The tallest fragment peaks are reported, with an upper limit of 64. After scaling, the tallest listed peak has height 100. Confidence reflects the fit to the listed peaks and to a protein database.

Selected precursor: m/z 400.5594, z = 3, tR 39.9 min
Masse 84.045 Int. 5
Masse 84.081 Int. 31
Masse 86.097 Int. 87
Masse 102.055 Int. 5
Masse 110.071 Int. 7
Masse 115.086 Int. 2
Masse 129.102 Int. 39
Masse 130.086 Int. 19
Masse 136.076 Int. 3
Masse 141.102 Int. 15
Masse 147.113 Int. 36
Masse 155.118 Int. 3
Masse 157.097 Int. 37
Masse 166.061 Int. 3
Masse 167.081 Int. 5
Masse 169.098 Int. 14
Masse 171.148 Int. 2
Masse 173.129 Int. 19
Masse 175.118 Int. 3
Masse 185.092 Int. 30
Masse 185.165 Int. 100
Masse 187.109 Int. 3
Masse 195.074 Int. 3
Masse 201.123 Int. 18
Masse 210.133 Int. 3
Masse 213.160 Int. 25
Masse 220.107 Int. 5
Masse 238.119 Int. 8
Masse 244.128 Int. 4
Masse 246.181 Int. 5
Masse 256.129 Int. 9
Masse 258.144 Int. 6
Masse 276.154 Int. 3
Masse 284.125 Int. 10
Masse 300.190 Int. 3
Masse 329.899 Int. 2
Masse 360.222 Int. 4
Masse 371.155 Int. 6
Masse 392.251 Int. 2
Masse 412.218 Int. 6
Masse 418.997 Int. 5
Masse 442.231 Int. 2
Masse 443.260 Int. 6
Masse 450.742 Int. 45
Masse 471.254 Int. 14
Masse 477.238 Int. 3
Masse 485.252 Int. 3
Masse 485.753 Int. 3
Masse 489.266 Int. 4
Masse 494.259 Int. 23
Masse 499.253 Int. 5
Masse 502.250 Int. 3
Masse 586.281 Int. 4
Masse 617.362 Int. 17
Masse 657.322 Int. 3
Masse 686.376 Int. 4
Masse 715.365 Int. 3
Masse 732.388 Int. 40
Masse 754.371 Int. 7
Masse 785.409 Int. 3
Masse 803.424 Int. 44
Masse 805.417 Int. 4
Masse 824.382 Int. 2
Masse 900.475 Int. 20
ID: VLSPADKT(+27.99)NVK (highly likely)
Mods: formylation on T8 | Monoisotopic mass: 1198.6558 Da | Error: +0.5 ppm | Intensity explained: 88% | Cleavages seen: 9 of 10 | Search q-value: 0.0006 | Protein match: Hemoglobin subunit alpha (HBA1, P69905) | Residues the ladder does not order: V1-L2
Fragment matches: 185.17 = a2; 86.10 = immonium L/I; 450.74 = y8(2+); 803.42 = y7; 732.39 = y6; 129.10 = y1-H2O; 157.10 = internal-SP-CO; 147.11 = y1; 84.08 = immonium K-NH3; 185.09 = internal-SP; 213.16 = b2; 494.26 = y9(2+); 900.48 = y8; 173.13 = internal-LS-CO; 130.09 = y1-NH3; 201.12 = internal-LS; 617.36 = y5; 141.10 = internal-PA-CO; 169.10 = internal-PA; 471.25 = y4-H2O; 284.13 = internal-PAD; 256.13 = internal-SPA; 238.12 = internal-SPA-H2O; 371.16 = internal-SPAD; 258.14 = internal-KT(+27.99); 412.22 = b8-NH3(2+); 246.18 = y2; 167.08 = internal-SP-H2O; 244.13 = internal-DK; 360.22 = y3; 489.27 = y4; 785.41 = y7-H2O; 300.19 = b3; 715.37 = y6-NH3; 485.75 = y9-H2O(2+) M+1; 485.25 = y9-H2O(2+); 442.23 = y8-NH3(2+)

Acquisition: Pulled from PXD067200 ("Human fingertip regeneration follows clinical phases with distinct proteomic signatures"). This one is from Homo sapiens. Sample details: material: wound fluid; clinical group: fingertip amputation wound; treatment: silicone finger cap. Digested with trypsin. The instrument in this experiment was Q Exactive HF.